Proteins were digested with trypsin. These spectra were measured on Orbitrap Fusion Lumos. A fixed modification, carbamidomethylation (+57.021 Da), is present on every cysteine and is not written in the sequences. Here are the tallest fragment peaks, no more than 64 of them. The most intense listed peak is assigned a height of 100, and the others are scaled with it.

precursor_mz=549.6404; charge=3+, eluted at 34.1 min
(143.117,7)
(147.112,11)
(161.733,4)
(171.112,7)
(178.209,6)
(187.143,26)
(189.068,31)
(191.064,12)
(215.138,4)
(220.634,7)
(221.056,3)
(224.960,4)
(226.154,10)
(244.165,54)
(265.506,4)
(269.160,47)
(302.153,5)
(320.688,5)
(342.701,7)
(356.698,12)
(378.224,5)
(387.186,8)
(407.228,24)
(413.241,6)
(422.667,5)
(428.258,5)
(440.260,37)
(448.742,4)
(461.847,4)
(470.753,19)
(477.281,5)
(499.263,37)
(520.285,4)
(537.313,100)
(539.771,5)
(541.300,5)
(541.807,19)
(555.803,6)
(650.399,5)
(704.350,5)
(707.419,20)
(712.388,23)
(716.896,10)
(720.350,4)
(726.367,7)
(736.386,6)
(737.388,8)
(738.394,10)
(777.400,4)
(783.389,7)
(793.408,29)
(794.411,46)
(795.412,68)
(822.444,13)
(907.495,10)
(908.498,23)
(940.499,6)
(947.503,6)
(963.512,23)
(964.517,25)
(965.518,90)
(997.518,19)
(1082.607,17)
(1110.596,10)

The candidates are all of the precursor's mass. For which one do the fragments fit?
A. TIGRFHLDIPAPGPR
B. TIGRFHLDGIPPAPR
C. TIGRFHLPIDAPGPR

Candidate B. Ion types: b and y; matched: 10 for A, 19 for B and 7 for C.

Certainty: 0.99
Peaks accounted for:
143.117	IG-CO internal
171.112	IG internal
187.143	a2
215.138	b2
220.634	y4^2
244.165	a3
269.160	y5^2
356.698	b6^2
413.241	b7^2
428.258	b4
440.260	y4
470.753	b8^2
499.263	b9^2
520.285	y5-NH3
537.313	y5
555.803	b10^2
650.399	y6
707.419	y7
712.388	b6
716.896	y13^2
822.444	y8
940.499	b8
997.518	b9
1082.607	a10
1110.596	b10